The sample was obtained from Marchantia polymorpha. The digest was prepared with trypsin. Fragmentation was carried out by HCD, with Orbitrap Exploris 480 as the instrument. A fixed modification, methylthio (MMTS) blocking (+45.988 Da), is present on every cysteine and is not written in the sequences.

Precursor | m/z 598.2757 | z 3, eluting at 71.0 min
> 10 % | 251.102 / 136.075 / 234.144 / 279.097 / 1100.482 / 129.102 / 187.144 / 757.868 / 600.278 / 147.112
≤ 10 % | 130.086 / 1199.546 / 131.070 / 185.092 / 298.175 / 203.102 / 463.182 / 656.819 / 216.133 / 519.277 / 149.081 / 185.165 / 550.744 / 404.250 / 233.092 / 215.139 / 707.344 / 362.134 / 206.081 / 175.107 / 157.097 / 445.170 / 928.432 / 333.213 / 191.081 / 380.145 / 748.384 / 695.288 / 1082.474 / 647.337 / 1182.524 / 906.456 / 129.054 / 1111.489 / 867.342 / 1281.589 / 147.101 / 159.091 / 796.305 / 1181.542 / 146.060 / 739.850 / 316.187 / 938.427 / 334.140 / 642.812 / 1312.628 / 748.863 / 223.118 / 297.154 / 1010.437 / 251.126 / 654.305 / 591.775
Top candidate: DYTTIVGDGTTQDAVSK, carrying a sodium ion in place of a proton (+21.982 Da) at an undetermined site (0.90)
From protein: RuBisCO large subunit-binding protein subunit beta, chloroplastic (AXG93_3040s1370, A0A176VZV5)
Position in protein: 395-411
Peak identities:
m/z 129.102: y1-H2O
m/z 130.086: y1-NH3
m/z 136.075: imm(Y)
m/z 147.112: y1
m/z 157.097: internal VG
m/z 175.107: internal TT-CO
m/z 185.092: internal TT-H2O
m/z 187.144: internal TI-CO
m/z 203.102: internal TT
m/z 215.139: internal TI
m/z 216.133: y2-H2O
m/z 234.144: y2
m/z 251.102: a2
m/z 279.097: b2
m/z 316.187: y3-NH3
m/z 333.213: y3
m/z 362.134: b3-H2O
m/z 380.145: b3
m/z 404.250: y4
m/z 463.182: b4-H2O
m/z 519.277: y5
m/z 550.744: y11 2+
m/z 600.278: y12 2+
m/z 647.337: y6
m/z 656.819: y13 2+
m/z 707.344: y14 2+
m/z 748.384: y7
m/z 748.863: y15-H2O 2+
m/z 757.868: y15 2+
m/z 906.456: y9
m/z 1082.474: y11-H2O
m/z 1100.482: y11
m/z 1181.542: y12-H2O
m/z 1182.524: y12-NH3
m/z 1199.546: y12
m/z 1312.628: y13